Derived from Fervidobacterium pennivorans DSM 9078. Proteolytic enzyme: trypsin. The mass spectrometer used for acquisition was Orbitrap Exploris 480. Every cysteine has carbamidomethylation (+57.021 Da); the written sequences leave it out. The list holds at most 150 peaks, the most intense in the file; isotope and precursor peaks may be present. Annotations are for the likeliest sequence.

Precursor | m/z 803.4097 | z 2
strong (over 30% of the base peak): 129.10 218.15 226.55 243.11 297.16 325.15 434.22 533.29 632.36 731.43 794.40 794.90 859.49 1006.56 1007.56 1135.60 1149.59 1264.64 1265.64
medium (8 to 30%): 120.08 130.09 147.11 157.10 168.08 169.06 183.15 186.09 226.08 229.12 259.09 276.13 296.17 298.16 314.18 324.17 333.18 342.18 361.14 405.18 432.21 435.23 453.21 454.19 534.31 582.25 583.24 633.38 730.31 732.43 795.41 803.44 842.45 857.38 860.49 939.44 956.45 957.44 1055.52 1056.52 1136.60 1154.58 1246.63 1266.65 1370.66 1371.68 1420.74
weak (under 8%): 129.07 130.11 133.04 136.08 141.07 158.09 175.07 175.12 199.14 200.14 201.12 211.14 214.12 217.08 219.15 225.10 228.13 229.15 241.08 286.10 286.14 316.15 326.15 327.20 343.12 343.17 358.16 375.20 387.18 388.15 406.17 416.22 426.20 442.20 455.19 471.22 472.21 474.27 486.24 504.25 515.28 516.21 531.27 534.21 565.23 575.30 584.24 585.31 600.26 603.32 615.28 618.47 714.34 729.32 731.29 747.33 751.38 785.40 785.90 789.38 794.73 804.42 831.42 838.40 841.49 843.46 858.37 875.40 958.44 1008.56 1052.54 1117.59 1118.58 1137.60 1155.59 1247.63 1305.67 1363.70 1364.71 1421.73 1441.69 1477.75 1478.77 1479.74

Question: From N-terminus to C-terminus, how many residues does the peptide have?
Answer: Residue count: 15.

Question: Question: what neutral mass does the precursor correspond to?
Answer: Take the m/z, subtract 1.00728, multiply what remains by 2, and you get 1604.805 Da.

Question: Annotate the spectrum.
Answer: y1 +K at 147.11 | y2 +A at 218.15 | y3 +D at 333.18 | y4 +T at 434.22 | y5 +V at 533.29 | y6 +V at 632.36 | y7 +V at 731.43 | y8 +Q at 859.49 | y9 +F at 1006.56 | y10 +E at 1135.60 | y11 +E at 1264.64 | y12 +V at 1363.70 | y14 +GG at 1477.75 | b2 +QG at 186.09 | b3 +G at 243.11 | b4 +V at 342.18 | b5 +E at 471.22 | b6 +E at 600.26 | b7 +F at 747.33 | b8 +Q at 875.40 | y1-H2O at 129.10 | y1-NH3 at 130.09 | y2-H2O at 200.14 | y2-NH3 at 201.12 | y3-NH3 at 316.15 | y4-H2O at 416.22 | y5-H2O at 515.28 | y8-NH3 at 842.45 | y10-H2O at 1117.59 | y10-NH3 at 1118.58 | y11-H2O at 1246.63 | b2-H2O at 168.08 | b2-NH3 at 169.06 | b3-H2O at 225.10 | b3-NH3 at 226.08 | b4-H2O at 324.17 | b4-NH3 at 325.15 | b5-H2O at 453.21 | b5-NH3 at 454.19 | b6-H2O at 582.25 | b6-NH3 at 583.24 | b7-H2O at 729.32 | b8-H2O at 857.38 | b9-H2O at 956.45 | b9-NH3 at 957.44 | b10-H2O at 1055.52 | b11-H2O at 1154.58 | b13-H2O at 1370.66 | b14-H2O at 1441.69 | a2 at 158.09 | a4 at 314.18 | prec-H2O^2+ at 794.40 | internal-GV at 157.10 | internal-VV at 199.14 | internal-GGV at 214.12 | internal-TD at 217.08 | internal-QV at 228.13 | internal-VE at 229.12 | internal-EE-H2O at 241.08 | internal-EE at 259.09 | internal-FQ at 276.13 | internal-GVE at 286.14 | internal-QVV at 327.20 | internal-VEE at 358.16 | internal-FQV at 375.20 | internal-EFQ at 405.18 | internal-FQVV at 474.27 | internal-EFQV at 504.25 | imm. F at 120.08 | y1-H2O iso1 at 130.11 | y2 iso1 at 219.15 | b4-NH3 iso1 at 326.15 | y4 iso1 at 435.23 | b6-NH3 iso1 at 584.24 | prec-H2O^2+ iso1 at 794.90 | prec-H2O^2+ iso2 at 795.41 | y8-NH3 iso1 at 843.46 | b9-NH3 iso1 at 958.44 | y9 iso1 at 1007.56 | y9 iso2 at 1008.56 | b10-H2O iso1 at 1056.52 | y10 iso1 at 1136.60 | b11-H2O iso1 at 1155.59 | y11-H2O iso1 at 1247.63 | y11 iso1 at 1265.64 | y11 iso2 at 1266.65 | y12 iso1 at 1364.71

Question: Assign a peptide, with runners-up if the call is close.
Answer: QGGVEEFQVVVTDAK (prob. 99%)